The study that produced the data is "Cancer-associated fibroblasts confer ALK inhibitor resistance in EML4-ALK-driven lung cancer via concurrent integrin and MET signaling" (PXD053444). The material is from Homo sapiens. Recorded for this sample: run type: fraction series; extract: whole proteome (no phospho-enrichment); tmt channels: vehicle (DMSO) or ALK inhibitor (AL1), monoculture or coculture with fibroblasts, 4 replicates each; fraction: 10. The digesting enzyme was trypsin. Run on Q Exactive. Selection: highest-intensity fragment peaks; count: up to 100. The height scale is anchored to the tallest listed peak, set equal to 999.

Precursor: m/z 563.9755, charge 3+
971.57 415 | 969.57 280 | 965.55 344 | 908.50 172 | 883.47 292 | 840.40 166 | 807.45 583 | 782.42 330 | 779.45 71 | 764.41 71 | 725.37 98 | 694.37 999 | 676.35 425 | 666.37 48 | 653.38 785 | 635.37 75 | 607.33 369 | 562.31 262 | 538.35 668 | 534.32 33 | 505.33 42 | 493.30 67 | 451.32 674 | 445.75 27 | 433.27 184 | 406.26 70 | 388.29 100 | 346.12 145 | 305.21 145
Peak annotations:
451.32 y1+ +K[+304.2071]
538.35 y2+ +S
653.38 y3+ +D
782.42 y4+ +E
883.47 y5+ +T
406.26 b1+ +[+304.2071]-T
493.30 b2+ +S
607.33 b3+ +N
694.37 b4+ +S
807.45 b5+ +L
908.50 b6+ +T
635.37 y3-H2O+
764.41 y4-H2O+
676.35 b4-H2O+
666.37 a4+
779.45 a5+
346.12 internal-TED
305.21 intact tag
Proposed sequence: [+304.2071]-TSNSLTEDSK[+304.2071]
Estimated confidence: 99%
Modified residues: a TMTpro tag on the N-terminus and a TMTpro tag on K10
Theoretical neutral mass: 1688.9078 Da
Protein match: TP53-binding protein 1 (TP53BP1, Q12888)
Location: 859-868
Protein's organism: Homo sapiens
Residues the ladder does not order: none